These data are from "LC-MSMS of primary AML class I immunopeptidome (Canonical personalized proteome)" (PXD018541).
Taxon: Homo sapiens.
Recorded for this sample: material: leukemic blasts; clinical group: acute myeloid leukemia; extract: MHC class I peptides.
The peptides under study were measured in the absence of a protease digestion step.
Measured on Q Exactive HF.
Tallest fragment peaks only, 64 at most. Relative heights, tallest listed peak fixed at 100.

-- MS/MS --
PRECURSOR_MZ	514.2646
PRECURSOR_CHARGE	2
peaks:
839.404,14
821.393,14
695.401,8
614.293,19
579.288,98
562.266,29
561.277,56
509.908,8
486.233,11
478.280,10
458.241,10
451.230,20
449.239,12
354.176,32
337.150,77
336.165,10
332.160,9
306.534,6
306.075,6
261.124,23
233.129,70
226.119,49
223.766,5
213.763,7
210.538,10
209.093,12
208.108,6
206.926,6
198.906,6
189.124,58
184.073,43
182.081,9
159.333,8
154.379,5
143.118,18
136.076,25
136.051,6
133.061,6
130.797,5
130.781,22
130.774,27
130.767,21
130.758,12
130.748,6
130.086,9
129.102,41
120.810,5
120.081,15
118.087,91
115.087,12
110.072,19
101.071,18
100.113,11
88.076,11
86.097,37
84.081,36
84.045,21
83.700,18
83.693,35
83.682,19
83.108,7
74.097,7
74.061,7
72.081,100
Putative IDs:
1. QPQPQPYAV 99%
Monoisotopic mass: 1026.5134 Da | Explained intensity: 60% | Cleavages seen: 6 of 8 | Protein match: G protein pathway suppressor 2 (GPS2, Q13227) | Taxon: Homo sapiens | Neutral mass: 1026.515 Da | Residues the ladder does not order: Q1-P2, P6-Y7
Assignments:
- 72.081: imm V
- 579.288: b5
- 118.087: y1
- 337.150: b3-17
- 233.129: internal PY-28
- 189.124: y2
- 561.277: b5-18
- 226.119: b2
- 354.176: b3
- 562.266: b5-17
- 136.076: imm Y
- 261.124: internal PY
- 84.045: imm Q-17
- 451.230: b4
- 101.071: a1
- 821.393: b7-18
- 839.404: b7
- 449.239: y4
- 209.093: b2-17
- 486.233: internal PQPY
- 336.165: b3-18
- 332.160: internal PYA
- 208.108: b2-18